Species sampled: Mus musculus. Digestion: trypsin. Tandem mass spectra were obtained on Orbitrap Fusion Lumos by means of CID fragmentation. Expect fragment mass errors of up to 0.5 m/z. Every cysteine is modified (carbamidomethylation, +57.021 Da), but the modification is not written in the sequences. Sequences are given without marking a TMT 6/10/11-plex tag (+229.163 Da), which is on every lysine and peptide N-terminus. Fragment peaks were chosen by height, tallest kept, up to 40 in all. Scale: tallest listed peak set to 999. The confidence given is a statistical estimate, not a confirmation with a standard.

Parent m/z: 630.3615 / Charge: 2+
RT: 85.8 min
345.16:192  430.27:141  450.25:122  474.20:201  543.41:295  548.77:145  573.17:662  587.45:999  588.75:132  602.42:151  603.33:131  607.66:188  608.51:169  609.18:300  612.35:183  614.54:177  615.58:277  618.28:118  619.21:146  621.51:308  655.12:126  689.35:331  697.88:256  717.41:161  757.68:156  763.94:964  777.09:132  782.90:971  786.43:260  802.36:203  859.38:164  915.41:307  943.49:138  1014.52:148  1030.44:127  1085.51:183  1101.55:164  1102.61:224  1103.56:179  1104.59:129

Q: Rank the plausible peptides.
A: SLLNEEVAR
Certainty: high

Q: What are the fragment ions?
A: y3 at 345.16; y4 at 474.20; y6 at 717.41; y8 at 943.49; b2 at 430.27; b3 at 543.41; b5 at 786.43; b6 at 915.41; b7 at 1014.52; b8 at 1085.51; precursor-H2O²⁺ at 621.51

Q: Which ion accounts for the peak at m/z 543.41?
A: m/z 543.41 is b3: the first 3 residues (SLL), charge 1+.

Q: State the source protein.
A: Lecithin retinol acyltransferase (Lrat, Q9JI60), residues 135 to 143.

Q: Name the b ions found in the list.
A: b2, b3, b5, b6, b7 and b8.